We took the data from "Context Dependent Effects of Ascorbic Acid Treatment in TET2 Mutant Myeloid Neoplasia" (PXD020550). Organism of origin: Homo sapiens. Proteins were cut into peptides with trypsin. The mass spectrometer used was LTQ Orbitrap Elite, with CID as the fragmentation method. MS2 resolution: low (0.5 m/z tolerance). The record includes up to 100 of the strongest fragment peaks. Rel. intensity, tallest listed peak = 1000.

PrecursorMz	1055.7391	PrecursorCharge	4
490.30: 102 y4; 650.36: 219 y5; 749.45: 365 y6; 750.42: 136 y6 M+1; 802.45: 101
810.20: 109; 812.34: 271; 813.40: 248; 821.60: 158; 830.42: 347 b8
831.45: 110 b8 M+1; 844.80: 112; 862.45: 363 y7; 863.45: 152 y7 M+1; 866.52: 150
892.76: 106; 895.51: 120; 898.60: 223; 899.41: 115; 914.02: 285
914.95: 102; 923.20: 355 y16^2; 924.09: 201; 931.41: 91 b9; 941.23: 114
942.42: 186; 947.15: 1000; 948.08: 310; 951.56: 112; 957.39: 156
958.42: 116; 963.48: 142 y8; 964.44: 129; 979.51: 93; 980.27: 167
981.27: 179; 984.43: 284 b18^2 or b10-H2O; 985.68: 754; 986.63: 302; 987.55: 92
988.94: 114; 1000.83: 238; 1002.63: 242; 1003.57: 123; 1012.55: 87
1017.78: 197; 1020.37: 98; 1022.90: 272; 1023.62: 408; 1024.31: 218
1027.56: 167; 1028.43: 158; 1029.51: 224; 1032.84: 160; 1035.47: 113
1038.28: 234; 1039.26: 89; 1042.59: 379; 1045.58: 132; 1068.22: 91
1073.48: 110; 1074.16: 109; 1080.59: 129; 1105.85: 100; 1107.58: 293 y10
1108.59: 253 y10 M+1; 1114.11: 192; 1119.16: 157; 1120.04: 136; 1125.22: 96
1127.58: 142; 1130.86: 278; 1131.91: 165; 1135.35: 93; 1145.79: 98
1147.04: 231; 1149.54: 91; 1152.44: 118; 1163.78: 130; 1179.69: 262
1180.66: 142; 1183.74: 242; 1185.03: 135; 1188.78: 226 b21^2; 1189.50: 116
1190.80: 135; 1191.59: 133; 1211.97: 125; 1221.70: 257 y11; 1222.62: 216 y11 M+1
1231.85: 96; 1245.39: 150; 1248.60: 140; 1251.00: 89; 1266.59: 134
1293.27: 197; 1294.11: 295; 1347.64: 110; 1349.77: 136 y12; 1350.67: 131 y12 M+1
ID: EGRPFSGVTAC[+57.0215]LDFC[+47.9847]AHAHRDLHNMQNGSTLVC[+57.0215]TLTR, probability 80%
Measured neutral mass: 4218.927 Da